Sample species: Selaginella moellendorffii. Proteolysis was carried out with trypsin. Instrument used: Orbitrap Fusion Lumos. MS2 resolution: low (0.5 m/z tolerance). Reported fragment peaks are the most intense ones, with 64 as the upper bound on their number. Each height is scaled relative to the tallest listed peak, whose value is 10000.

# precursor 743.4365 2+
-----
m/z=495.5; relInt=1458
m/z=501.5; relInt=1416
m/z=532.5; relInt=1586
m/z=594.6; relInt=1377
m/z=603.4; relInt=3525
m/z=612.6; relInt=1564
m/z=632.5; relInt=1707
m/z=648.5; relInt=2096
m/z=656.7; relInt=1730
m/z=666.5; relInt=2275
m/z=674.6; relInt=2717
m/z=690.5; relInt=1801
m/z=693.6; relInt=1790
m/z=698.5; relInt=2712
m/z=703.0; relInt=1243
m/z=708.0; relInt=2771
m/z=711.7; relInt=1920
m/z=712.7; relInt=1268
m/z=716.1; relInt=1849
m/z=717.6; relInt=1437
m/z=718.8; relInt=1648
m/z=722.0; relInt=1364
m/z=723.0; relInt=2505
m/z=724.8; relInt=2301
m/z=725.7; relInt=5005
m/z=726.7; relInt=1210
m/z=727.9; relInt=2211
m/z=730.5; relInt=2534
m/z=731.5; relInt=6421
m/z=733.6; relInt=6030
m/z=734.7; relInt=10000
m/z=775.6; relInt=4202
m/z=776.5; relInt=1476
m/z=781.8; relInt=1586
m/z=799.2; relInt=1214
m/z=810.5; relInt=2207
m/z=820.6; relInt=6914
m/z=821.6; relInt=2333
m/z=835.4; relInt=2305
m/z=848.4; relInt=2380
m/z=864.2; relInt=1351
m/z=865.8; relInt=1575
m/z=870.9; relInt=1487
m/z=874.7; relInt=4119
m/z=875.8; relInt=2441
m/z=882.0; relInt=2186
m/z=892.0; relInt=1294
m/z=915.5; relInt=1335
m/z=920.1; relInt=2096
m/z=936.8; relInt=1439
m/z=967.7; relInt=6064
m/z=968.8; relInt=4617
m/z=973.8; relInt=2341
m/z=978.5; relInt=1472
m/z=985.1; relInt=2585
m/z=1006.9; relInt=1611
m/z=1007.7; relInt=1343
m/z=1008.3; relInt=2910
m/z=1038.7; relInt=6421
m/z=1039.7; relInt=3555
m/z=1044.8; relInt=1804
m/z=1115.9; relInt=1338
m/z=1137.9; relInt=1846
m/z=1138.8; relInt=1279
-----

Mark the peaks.
495.5  b6-H2O
532.5  y5
594.6  b7-H2O
603.4  y6
612.6  b7
674.6  y7
693.6  b8-H2O
711.7  b8
734.7  precursor-H2O 2+
775.6  y8
776.5  y8 isotope
874.7  y9
875.8  y9 isotope
973.8  y10
1044.8  y11
1115.9  y12

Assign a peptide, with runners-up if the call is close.
1. LGTVAAVVTAANTVAK (confidence 99%)

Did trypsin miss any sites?
No missed sites.

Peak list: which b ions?
b7 and b8.